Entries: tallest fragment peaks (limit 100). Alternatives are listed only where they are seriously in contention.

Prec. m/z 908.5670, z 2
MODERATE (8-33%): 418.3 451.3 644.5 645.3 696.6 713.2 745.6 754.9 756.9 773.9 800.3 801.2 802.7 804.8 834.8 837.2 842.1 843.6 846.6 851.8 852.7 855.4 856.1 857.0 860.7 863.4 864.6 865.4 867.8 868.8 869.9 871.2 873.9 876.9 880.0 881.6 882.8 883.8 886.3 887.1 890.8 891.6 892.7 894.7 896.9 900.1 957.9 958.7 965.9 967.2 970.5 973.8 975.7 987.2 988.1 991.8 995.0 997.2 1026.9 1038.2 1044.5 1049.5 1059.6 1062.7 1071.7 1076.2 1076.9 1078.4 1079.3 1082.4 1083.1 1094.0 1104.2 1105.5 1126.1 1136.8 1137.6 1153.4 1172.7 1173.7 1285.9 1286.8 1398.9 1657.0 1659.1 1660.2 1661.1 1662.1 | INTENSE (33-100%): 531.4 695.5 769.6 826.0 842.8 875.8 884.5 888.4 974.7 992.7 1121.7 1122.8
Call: (tmtpro)-LLLTTQFPFK(tmtpro) 99%
Chemical formula: C76[13C]14H144N14[15N]4O20; Precursor error: +2.2 ppm; Matched intensity: 25%; Bond coverage: 8 of 9; Source protein: Origin recognition complex subunit 3 (ORC3, Q9UBD5); Position in protein: 292-301; Protein's organism: Homo sapiens; Measured neutral mass: 1815.119 Da; Residues whose order the peaks leave open: P8-F9
Explained peaks: {"y1": 451.3, "y3": 695.5, "y6": 1071.7, "y7": 1172.7, "y8": 1285.9, "y9": 1398.9, "b1": 418.3, "b2": 531.4, "b3": 644.5, "b4": 745.6, "b5": 846.6, "b6": 974.7, "b7": 1121.7, "b3 iso1": 645.3, "y3 iso1": 696.6, "b6 iso1": 975.7, "b7 iso1": 1122.8, "y7 iso1": 1173.7, "y8 iso1": 1286.8}

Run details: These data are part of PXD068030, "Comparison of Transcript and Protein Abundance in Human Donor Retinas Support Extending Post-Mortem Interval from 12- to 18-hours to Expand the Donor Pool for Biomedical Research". Species: Homo sapiens. Recorded for this sample: material: retina (macular punch inferior to fovea); mixed in multiplex: post-mortem interval 12 h and 18 h, 7 donors; fraction: high pH fraction 50% acetonitrile. Protease: trypsin. Fragmentation was carried out by CID, with Orbitrap Eclipse as the instrument. MS2 resolution: low (0.5 m/z tolerance).